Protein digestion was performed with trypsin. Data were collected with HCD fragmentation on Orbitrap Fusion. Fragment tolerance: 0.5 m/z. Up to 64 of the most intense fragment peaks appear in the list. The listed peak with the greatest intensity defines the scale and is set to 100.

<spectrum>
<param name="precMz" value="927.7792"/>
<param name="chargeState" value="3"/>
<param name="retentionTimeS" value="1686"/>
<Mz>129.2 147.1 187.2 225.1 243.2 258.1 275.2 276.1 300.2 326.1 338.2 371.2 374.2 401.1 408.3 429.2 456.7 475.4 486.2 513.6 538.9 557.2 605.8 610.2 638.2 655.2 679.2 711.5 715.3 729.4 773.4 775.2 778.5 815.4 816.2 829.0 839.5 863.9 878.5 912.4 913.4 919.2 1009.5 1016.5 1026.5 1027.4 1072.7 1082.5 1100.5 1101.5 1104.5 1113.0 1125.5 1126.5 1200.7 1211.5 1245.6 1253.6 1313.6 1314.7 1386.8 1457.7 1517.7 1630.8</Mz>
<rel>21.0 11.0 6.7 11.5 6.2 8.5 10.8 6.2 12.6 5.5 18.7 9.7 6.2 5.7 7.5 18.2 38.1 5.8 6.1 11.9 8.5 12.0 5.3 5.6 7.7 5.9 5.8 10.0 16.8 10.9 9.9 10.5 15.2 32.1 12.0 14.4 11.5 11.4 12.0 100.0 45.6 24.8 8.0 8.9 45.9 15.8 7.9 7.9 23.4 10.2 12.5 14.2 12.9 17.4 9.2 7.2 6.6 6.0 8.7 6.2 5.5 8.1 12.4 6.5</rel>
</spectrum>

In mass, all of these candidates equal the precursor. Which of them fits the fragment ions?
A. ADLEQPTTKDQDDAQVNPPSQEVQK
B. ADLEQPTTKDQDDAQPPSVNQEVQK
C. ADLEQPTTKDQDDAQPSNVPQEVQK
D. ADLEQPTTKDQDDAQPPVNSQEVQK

ADLEQPTTKDQDDAQVNPPSQEVQK, candidate A.

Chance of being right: 99%
Peaks accounted for: y_1 at 147.1, b_2 at 187.2, y_2-NH3 at 258.1, y_2 at 275.2, b_3 at 300.2, y_3 at 374.2, a_4 at 401.1, y_7 2+ at 408.3, b_4 at 429.2, y_8 2+ at 456.7, y_4-NH3 at 486.2, y_9 2+ at 513.6, b_5 at 557.2, y_13-H2O 2+ at 711.5, b_13 2+ at 729.4, y_7 at 815.4, y_7 isotope at 816.2, b_15 2+ at 829.0, b_16 2+ at 878.5, y_8 at 912.4, y_8 isotope at 913.4, y_9-NH3 at 1009.5, y_9 at 1026.5, y_9 isotope at 1027.4, b_10-NH3 at 1082.5, y_20-NH3 2+ or y_20-H2O 2+ at 1104.5, y_20 2+ at 1113.0, y_10 at 1125.5, y_11 at 1253.6, b_13 at 1457.7